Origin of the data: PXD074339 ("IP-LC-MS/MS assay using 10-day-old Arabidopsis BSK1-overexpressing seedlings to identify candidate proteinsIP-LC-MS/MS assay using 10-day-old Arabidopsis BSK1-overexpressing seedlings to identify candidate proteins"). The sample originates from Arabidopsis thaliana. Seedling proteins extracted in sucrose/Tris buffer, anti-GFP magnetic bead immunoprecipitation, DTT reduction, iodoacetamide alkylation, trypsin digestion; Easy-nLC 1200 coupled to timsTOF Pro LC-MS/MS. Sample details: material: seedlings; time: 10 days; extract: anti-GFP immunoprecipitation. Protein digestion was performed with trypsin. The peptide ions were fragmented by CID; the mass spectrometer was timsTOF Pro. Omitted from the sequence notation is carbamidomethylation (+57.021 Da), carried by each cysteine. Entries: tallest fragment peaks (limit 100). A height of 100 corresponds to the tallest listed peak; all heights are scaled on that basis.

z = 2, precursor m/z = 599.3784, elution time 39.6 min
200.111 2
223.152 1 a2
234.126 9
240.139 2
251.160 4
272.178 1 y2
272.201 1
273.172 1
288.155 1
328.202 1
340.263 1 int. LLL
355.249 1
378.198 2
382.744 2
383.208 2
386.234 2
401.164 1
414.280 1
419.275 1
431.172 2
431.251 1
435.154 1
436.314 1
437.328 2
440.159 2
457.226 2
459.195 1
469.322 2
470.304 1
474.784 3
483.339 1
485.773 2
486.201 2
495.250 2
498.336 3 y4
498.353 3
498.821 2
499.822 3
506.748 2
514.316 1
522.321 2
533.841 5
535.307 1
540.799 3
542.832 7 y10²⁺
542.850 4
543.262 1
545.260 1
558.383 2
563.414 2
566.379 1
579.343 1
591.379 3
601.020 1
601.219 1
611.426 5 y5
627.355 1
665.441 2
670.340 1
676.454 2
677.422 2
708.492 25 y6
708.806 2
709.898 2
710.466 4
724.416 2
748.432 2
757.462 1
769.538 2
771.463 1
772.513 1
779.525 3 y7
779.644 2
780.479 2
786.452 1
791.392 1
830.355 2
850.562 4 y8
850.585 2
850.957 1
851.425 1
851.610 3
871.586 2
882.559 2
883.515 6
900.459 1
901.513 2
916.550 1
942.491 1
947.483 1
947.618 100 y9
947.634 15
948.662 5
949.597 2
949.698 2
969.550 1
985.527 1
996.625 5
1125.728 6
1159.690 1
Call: LHPAAPLLLPR
How sure: secure, 98%
Mods: none; Chemical formula: C57H96N16O12; Explained intensity: 44%; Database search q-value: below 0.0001; Measured neutral mass: 1196.742 Da